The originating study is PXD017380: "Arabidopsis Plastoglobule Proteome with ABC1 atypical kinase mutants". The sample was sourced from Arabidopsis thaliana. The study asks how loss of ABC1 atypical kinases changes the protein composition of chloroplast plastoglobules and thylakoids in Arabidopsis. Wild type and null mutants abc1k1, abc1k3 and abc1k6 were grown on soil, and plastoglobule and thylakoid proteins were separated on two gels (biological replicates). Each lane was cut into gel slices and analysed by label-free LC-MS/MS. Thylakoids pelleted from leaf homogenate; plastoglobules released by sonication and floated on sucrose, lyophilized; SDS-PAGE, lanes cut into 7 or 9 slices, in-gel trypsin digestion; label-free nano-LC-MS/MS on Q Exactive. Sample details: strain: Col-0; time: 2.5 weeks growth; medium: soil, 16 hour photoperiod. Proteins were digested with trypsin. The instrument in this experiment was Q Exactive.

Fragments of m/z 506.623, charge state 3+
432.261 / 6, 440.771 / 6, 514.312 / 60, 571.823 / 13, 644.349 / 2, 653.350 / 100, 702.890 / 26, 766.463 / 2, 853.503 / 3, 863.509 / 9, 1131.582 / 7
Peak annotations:
432.261	y7-NH3++
440.771	y7++
514.312	y8++
571.823	y9++
644.349	y10-H2O++
653.350	y10++
702.890	y11++
766.463	y6-NH3
863.509	y7-NH3
Best match: LVYDFPIRIPER (0.90)
PTMs: none | Bonds covered: 5 of 11 | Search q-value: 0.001 | Order not fixed by the main ion series: P6-R12